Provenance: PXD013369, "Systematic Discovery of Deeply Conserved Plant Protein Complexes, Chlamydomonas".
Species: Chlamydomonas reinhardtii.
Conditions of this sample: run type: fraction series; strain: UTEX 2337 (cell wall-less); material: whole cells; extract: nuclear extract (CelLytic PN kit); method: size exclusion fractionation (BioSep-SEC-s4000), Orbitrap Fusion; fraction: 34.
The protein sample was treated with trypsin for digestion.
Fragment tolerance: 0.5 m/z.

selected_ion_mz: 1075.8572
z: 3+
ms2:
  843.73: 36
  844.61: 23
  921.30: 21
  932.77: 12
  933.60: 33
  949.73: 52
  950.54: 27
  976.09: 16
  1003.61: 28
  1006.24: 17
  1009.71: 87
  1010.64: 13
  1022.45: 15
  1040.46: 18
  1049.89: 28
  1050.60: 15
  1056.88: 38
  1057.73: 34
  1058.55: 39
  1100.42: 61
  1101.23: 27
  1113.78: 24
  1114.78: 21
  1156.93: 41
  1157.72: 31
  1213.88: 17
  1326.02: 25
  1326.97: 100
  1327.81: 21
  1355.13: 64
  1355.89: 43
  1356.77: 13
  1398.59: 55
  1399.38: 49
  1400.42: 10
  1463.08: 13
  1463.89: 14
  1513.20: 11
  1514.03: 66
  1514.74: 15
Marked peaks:
m/z 921.30: y21²⁺
m/z 949.73: y22²⁺
m/z 1006.24: y23²⁺
m/z 1049.89: y24²⁺
m/z 1100.42: y25²⁺
m/z 1156.93: y26²⁺
m/z 1326.02: y29²⁺
m/z 1355.13: y30²⁺
m/z 1398.59: y31²⁺
m/z 932.77: y31³⁺
m/z 1463.08: y32²⁺
m/z 1513.20: y33²⁺
m/z 1050.60: y11-H2O
Potential peptides:
* TVTESGPELITSLGGDSGAGEAGAGAEAEAPAKPK, 0.90
Mods: none; Chemical formula: C135H221N37O54; Calculated mass: 3224.5685 Da; Explained intensity: 33%; Cleavages seen: 11 of 34; Protein match: NusG-like N-terminal domain-containing protein (CHLRE_06g284550v5, A0A2K3DPV0); Protein positions: 76-110; Taxon: Chlamydomonas reinhardtii; Observed mass: 3224.550 Da